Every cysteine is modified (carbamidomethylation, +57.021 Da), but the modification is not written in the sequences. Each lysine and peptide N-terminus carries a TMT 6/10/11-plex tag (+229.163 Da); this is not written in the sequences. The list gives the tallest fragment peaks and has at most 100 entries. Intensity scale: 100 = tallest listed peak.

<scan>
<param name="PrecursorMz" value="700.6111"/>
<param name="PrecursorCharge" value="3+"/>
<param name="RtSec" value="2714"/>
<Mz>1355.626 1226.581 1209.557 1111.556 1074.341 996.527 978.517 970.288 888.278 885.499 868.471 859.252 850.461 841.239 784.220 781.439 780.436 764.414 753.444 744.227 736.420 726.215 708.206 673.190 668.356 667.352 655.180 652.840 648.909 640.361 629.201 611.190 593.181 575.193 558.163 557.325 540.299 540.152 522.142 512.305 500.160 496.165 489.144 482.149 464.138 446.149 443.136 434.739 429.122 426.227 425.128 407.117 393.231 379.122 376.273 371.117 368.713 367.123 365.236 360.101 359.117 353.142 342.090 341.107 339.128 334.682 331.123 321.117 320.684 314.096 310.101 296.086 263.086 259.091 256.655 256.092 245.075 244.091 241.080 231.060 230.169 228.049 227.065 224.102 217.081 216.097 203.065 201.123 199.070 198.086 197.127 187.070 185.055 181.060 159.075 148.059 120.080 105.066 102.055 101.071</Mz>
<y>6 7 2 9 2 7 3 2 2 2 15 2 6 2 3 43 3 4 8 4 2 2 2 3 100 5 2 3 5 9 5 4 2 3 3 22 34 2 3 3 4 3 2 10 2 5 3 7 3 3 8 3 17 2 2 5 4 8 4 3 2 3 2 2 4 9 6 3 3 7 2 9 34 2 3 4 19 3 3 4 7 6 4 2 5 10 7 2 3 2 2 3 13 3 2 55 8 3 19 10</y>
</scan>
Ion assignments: y1 at 148.059, y2 at 263.086, b1 at 393.231, b2 at 540.299, b3 at 668.356, b4 at 781.439, b5 at 868.471, b6 at 996.527, b7 at 1111.556, b8 at 1226.581, b9 at 1355.626, y2-H2O at 245.075, b4-NH3 at 764.414, b5-H2O at 850.461, b6-H2O at 978.517, b8-NH3 at 1209.557, a1 at 365.236, a2 at 512.305, a3 at 640.361, a4 at 753.444, int DA-CO at 159.075, int DA at 187.070, int SQ-H2O at 198.086, int IS at 201.123, int DD-CO at 203.065, int SQ at 216.097, int DD at 231.060, int EE-H2O at 241.080, int QD at 244.091, int EE at 259.091, int SQD at 331.123, int DDE-H2O at 342.090, int QDD at 359.117, int DDE at 360.101, int SQDD at 446.149, int DDEE at 489.144, Q immonium at 101.071, E immonium at 102.055, F immonium at 120.080, cleaved tag at 230.169
Best hit: YFQISQDDEES[Phospho]DADE (99%)
Mass error: +0.9 ppm; Intensity explained: 67%; Backbone bonds with an ion: 11 of 14; Protein match: Large ribosomal subunit protein eL22 (rpl22l1, Q0VFW0); Position in protein: 112-126; Precursor neutral mass: 2098.811 Da

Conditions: Sample organism: Danio rerio. The sample: material: liver; extract: IMAC phosphopeptide enrichment; tmt mix: wild type and elovl6 knockout livers. Proteins were cut into peptides with trypsin. Instrument: Q Exactive Plus; fragmentation: HCD.